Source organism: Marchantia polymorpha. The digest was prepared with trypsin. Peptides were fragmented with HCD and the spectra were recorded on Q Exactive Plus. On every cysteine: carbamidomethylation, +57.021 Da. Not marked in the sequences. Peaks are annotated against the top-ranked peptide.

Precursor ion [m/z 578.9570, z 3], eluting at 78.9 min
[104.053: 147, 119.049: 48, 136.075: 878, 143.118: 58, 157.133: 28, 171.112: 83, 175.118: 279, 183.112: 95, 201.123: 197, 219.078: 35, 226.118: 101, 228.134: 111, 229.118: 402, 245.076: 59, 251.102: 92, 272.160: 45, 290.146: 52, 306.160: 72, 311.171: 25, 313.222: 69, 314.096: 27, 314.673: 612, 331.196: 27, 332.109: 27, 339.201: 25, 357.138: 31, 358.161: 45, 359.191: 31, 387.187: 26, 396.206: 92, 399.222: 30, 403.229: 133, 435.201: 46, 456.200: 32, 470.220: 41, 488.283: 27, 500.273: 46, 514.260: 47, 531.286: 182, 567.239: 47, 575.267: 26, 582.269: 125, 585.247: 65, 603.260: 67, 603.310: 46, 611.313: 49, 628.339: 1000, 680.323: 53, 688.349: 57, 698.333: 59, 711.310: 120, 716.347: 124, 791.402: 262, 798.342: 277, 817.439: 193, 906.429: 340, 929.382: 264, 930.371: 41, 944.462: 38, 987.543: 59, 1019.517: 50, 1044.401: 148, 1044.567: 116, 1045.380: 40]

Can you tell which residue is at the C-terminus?
Arginine, written R.

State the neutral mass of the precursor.
Taking the proton mass 1.00728 off the m/z and then multiplying by 3 gives 1733.849 Da.

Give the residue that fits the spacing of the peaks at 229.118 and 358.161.
Observed 129.043, residue mass 129.043, matched to glutamate (E).

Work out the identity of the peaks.
136.075: imm. Y; 175.118: y1; 201.123: a2; 226.118: int PQ; 229.118: b2; 245.076: int DE; 272.160: int TGL; 290.146: y2; 306.160: y5-NH3^2; 314.096: int DES-H2O; 314.673: y5^2; 332.109: int DES; 339.201: int PQI; 358.161: b3; 359.191: int STGL; 396.206: y6^2; 399.222: int GLID; 403.229: y3; 514.260: y4-NH3; 531.286: y4; 575.267: a6; 585.247: b6-H2O; 603.260: b6; 611.313: y5-NH3; 628.339: y5; 688.349: a7; 698.333: b7-H2O; 716.347: b7; 791.402: y6; 906.429: y7; 944.462: b9; 1019.517: y8

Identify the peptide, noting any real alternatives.
1. LDESTGLIDYPQIDR 99%
Likely co-fragmented peptide: IGGLTLDELAR (2+, m/z 579.33): 171.112: b2; 228.134: b3; 488.283: y4; 603.310: y5; 817.439: y7; 987.543: y9; 1044.567: y10